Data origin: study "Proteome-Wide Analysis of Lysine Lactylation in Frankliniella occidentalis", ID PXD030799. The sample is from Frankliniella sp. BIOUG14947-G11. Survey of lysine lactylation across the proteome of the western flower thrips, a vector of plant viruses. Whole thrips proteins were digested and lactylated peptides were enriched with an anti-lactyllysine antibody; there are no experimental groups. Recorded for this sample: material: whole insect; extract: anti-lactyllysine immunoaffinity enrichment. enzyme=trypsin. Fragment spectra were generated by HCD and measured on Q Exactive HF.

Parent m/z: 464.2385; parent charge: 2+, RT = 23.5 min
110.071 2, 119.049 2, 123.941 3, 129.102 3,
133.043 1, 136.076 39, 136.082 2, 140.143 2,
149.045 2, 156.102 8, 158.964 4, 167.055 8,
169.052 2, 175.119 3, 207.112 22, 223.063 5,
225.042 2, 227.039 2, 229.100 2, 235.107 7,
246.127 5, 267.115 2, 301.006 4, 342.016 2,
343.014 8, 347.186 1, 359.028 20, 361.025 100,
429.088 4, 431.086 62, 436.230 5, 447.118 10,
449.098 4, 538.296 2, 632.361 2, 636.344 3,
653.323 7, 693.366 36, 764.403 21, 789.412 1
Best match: YAGK(+72.02)NFR [fairly confident]
Modifications: lactylation on K4
Chemical formula: C42H62N12O12
Calculated mass: 926.4610 Da
Precursor mass error: +1.5 ppm
Backbone bonds with an ion: 5 of 6
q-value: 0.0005
Neutral mass: 926.462 Da
Annotated peaks:
110.071 2 (?), 119.049 2 (?), 123.941 3 (?), 129.102 3 (?),
133.043 1 (?), 136.076 39 (Imm-Y), 136.082 2 (?), 140.143 2 (?),
149.045 2 (?), 156.102 8 (?), 158.964 4 (?), 167.055 8 (?),
169.052 2 (?), 175.119 3 (y1+), 207.112 22 (a2+), 223.063 5 (?),
225.042 2 (?), 227.039 2 (?), 229.100 2 (?), 235.107 7 (b2+),
246.127 5 (?), 267.115 2 (?), 301.006 4 (?), 342.016 2 (?),
343.014 8 (?), 347.186 1 (y5++), 359.028 20 (?), 361.025 100 (?),
429.088 4 (?), 431.086 62 (?), 436.230 5 (y3+), 447.118 10 (?),
449.098 4 (?), 538.296 2 (?), 632.361 2 (?), 636.344 3 (y4+),
653.323 7 (?), 693.366 36 (y5+), 764.403 21 (y6+), 789.412 1 (?)